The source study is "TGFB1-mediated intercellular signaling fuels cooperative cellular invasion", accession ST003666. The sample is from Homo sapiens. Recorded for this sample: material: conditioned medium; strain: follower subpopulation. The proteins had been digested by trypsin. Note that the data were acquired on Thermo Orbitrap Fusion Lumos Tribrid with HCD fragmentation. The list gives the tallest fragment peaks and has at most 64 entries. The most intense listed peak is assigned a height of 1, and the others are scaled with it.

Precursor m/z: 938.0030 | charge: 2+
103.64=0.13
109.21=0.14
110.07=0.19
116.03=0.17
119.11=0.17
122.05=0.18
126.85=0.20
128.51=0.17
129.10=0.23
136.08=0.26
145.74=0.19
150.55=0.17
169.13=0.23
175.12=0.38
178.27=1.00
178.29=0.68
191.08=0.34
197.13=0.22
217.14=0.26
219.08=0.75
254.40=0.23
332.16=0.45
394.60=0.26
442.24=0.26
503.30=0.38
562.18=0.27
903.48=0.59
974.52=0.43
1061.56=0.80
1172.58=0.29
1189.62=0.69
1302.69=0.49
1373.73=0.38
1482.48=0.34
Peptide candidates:
- SMLVAAIQSAGLTETLNR (0.99)
Chemical formula: C79H139N23O27S | Calculated monoisotopic mass: 1873.9931 Da | Mass error: -0.9 ppm | Explained intensity: 50% | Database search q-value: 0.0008 | Source protein: Transforming growth factor-beta-induced protein ig-h3 (TGFBI, Q15582) | Position in protein: 516-533 | Termini: one end was not made by the enzyme | Order taken from the database: S1-M2, V4-A5, G11-E14, T15-N17
Fragment assignments:
m/z 175.12: y1
m/z 191.08: a2
m/z 219.08: b2
m/z 332.16: b3
m/z 503.30: y4
m/z 903.48: y8
m/z 974.52: y9
m/z 1061.56: y10
m/z 1172.58: y11-NH3
m/z 1189.62: y11
m/z 1302.69: y12
m/z 1373.73: y13